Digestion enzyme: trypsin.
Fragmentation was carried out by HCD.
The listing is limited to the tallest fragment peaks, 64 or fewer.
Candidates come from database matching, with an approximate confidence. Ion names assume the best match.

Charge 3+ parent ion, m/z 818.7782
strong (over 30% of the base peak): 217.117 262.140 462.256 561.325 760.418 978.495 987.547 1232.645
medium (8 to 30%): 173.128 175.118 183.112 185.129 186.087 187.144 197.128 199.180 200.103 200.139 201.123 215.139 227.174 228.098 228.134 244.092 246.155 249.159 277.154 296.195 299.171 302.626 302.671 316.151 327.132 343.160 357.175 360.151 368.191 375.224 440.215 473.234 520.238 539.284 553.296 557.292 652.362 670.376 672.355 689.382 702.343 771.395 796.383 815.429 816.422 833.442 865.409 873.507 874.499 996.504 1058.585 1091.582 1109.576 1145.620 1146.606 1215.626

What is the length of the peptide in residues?
A total of 22 residues.

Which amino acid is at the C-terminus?
That is lysine (K).

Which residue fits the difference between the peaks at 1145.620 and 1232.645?
The distance between the peaks is 87.025, which fits the residue mass of serine (S), 87.032.

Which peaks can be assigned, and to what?
- 262.140: y2 +DK
- 375.224: y3 +I
- 462.256: y4 +S
- 561.325: y5 +V
- 689.382: y6 +Q
- 760.418: y7 +A
- 873.507: y8 +I
- 987.547: y9 +N
- 1058.585: y10 +A
- 1145.620: y11 +S
- 1232.645: y12 +S
- 215.139: b2 +LT
- 557.292: b5 +VDQ
- 670.376: b6 +L
- 833.442: b7 +Y
- 996.504: b8 +Y
- 672.355: y6-NH3
- 1215.626: y12-NH3
- 197.128: b2-H2O
- 296.195: b3-H2O
- 539.284: b5-H2O
- 652.362: b6-H2O
- 815.429: b7-H2O
- 978.495: b8-H2O
- 1091.582: b9-H2O
- 187.144: a2
- 173.128: int(TV-CO)
- 183.112: int(TV-H2O)
- 185.129: int(IA)
- 186.087: int(AN)
- 199.180: int(LI-CO)
- 200.103: int(AQ)
- 200.139: int(NI-CO)
- 201.123: int(TV)
- 227.174: int(LI)
- 228.134: int(NI)
- 244.092: int(DQ)
- 249.159: int(LY-CO)
- 277.154: int(LY)
- 299.171: int(ANI)
- 316.151: int(TVD)
- 327.132: int(YY)
- 343.160: int(VDQ)
- 357.175: int(DQL)
- 360.151: int(SSAN)
- 440.215: int(LYY)
- 520.238: int(DQLY)

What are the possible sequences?
LTVDQLYYLISSANIAQVSIDK (99%)

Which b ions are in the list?
b2, b5, b6, b7 and b8.